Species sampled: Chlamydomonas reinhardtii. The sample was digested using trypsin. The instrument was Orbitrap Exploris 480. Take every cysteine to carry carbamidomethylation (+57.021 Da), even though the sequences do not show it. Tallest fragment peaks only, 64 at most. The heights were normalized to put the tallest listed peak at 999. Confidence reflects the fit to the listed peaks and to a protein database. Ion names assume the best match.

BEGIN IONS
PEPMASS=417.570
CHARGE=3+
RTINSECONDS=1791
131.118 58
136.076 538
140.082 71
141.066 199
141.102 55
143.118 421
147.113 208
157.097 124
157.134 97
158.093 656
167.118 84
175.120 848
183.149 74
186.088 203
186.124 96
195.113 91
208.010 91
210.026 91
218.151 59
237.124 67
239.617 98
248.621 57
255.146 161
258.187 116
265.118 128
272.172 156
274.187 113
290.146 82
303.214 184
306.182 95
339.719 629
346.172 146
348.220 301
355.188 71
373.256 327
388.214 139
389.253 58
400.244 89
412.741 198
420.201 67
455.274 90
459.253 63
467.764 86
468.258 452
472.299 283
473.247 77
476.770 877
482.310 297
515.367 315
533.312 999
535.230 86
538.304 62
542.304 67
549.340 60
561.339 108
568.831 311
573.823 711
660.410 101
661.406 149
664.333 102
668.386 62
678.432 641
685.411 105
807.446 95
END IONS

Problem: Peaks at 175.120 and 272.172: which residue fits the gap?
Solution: The gap is 97.052, which matches proline (P), residue mass 97.053.

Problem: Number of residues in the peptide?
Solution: It has 11 residues.

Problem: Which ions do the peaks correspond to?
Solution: [(175.120, "y1"), (272.172, "y2"), (482.310, "y4"), (348.220, "y6++"), (412.741, "y7++"), (476.770, "y8++"), (533.312, "y9++"), (568.831, "y10++"), (186.088, "b2"), (255.146, "y2-NH3"), (807.446, "y7-NH3"), (467.764, "y8-H2O++"), (468.258, "y8-NH3++"), (158.093, "a2")]

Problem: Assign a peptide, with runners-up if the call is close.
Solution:
- NALQEGRPIPR, probability 99%

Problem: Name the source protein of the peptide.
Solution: Uncharacterized protein (CHLRE_01g017050v5, A0A2K3E5T9), residues 59 to 69.